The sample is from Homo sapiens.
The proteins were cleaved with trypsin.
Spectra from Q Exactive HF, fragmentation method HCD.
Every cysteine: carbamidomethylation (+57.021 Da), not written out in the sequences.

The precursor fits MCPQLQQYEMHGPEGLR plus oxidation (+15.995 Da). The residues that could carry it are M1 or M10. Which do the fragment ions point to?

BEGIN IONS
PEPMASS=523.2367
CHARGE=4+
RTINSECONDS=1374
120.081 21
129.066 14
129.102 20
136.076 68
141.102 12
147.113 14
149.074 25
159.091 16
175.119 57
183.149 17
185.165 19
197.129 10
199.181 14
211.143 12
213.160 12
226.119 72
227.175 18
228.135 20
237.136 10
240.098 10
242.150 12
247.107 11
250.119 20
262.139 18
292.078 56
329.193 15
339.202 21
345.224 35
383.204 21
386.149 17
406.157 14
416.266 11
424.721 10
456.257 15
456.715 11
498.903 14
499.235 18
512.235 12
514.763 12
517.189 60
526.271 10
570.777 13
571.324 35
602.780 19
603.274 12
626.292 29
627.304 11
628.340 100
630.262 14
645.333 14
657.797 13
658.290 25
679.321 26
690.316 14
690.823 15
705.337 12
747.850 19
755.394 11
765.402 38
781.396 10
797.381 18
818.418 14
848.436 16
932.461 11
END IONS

M10 carries the modification: MCPQLQQYEM(ox)HGPEGLR. Ion(s) b2 at 292.078, b4 at 517.189 and y10++ at 602.780: match for M10, no match for M1.

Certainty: 0.99
What each peak is: y1 +R at 175.119; y3 +GL at 345.224; y5 +PE at 571.324; y6 +G at 628.340; y7 +H at 765.402; y7++ at 383.204; y10++ +YEM(ox) at 602.780; b2 +MC at 292.078; b4 +PQ at 517.189; y4-H2O at 456.257; y8-CH4SO at 848.436; y9-H2O++ at 512.235; y10-CH4SO++ at 570.777; y11-H2O++ at 657.797; y11-NH3++ at 658.290; int(PQ) at 226.119; int(QL) at 242.150; int(PQL) at 339.202; int(CPQ) at 386.149; int(CPQL) at 499.235; immonium Y at 136.076